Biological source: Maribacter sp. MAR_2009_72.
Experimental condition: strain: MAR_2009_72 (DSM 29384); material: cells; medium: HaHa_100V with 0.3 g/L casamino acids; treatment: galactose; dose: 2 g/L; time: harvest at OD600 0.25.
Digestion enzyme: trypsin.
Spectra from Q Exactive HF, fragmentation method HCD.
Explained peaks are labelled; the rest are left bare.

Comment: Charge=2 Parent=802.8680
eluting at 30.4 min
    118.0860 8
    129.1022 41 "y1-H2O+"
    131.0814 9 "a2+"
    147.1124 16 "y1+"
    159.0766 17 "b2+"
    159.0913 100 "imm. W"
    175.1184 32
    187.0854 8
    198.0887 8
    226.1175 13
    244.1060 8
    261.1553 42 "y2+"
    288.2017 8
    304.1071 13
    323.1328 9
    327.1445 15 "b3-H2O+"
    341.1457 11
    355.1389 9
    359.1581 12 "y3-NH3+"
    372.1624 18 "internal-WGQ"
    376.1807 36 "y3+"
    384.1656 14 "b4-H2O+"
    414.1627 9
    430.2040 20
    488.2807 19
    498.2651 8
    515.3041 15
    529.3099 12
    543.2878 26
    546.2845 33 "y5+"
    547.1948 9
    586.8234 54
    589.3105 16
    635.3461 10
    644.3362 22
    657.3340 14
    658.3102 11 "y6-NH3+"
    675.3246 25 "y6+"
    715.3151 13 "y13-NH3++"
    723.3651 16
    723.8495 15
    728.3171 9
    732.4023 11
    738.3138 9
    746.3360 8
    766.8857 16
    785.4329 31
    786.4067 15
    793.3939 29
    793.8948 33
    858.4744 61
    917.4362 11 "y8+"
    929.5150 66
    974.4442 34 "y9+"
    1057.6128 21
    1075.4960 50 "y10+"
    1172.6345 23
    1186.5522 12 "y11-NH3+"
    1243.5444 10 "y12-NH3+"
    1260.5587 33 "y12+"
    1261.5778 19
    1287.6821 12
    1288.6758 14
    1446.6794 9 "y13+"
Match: ASWGQTGNQEGIDNK 0.99
Elemental formula: C66H101N21O26
Mass error: -0.8 ppm
Intensity explained: 42%
Bond coverage: 10 of 14
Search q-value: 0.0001
Precursor neutral mass: 1603.721 Da
Residues whose order the peaks leave open: A1-S2, G4-Q5, N8-Q9, G11-I12